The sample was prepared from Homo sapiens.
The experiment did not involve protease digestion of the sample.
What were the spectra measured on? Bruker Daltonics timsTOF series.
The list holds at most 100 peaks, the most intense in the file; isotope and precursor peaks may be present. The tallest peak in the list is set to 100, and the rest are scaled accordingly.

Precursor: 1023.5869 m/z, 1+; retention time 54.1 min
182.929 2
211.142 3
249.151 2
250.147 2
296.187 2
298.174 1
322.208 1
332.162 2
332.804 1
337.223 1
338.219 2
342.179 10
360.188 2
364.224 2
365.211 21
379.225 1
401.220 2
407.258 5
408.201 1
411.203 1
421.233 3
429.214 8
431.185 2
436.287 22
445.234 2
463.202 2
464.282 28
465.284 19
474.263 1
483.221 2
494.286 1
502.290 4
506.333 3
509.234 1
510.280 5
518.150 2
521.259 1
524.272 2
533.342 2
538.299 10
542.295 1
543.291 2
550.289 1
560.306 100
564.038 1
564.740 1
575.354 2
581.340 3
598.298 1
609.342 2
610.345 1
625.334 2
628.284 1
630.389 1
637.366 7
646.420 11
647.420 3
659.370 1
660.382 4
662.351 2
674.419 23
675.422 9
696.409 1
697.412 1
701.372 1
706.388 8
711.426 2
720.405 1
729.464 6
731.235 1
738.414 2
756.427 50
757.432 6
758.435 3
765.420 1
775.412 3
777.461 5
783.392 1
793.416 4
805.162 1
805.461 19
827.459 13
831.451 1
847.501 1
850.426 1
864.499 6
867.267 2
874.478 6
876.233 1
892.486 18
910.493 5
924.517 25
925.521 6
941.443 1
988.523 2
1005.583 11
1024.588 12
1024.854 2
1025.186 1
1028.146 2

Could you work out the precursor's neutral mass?
1022.580 Da, from (m/z − 1.00728) × 1.

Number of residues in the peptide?
Residue count: 10.

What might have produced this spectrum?
VPAPVPLMSL [99%]

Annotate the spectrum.
211.142 (int. PL) | 332.162 (y3-H2O) | 337.223 (a4) | 342.179 (int. PLM) | 365.211 (b4) | 407.258 (int. PVPL) | 429.214 (int. PLMS) | 436.287 (a5) | 464.282 (b5) | 538.299 (int. PVPLM) | 542.295 (y5-H2O) | 560.306 (y5) | 575.354 (int. PAPVPL) | 625.334 (int. PVPLMS) | 646.420 (a7) | 647.420 (a7 isotope) | 659.370 (y6) | 674.419 (b7) | 675.422 (b7 isotope) | 738.414 (y7-H2O) | 756.427 (y7) | 757.432 (y7 isotope) | 758.435 (y7 2nd isotope) | 777.461 (a8) | 805.461 (b8) | 827.459 (y8) | 864.499 (a9) | 874.478 (b9-H2O) | 892.486 (b9) | 924.517 (y9) | 925.521 (y9 isotope) | 1005.583 (precursor-H2O)

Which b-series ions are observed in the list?
b4, b5, b7, b8 and b9.